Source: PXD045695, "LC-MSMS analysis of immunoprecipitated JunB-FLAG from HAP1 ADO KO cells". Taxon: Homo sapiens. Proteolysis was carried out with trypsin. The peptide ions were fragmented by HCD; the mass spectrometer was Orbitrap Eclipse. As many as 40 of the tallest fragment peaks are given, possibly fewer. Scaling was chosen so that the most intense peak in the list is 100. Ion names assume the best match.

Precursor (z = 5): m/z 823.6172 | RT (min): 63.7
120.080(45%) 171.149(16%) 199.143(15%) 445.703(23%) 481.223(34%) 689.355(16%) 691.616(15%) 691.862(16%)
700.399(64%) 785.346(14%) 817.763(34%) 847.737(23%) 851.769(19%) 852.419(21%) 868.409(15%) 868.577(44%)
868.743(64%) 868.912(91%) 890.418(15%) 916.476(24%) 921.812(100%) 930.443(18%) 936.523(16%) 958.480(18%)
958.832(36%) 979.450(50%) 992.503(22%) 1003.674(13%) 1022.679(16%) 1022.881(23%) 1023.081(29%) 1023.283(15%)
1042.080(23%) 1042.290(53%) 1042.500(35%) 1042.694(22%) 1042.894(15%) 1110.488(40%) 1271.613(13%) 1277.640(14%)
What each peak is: 120.080 = imm(F); 445.703 = b10-18^2+; 481.223 = b11-18^2+; 700.399 = y6; 851.769 = y22^3+; 921.812 = y24^3+; 936.523 = y8; 979.450 = b11; 992.503 = y17^2+; 1110.488 = b12
Putative IDs:
#1 DSFKAGGSASAMLQPLLDNQVGFKNMQNVEHVPLSLDR (confidence 0.60)
#2 none of these (confidence 0.40)
Observed mass: 4113.050 Da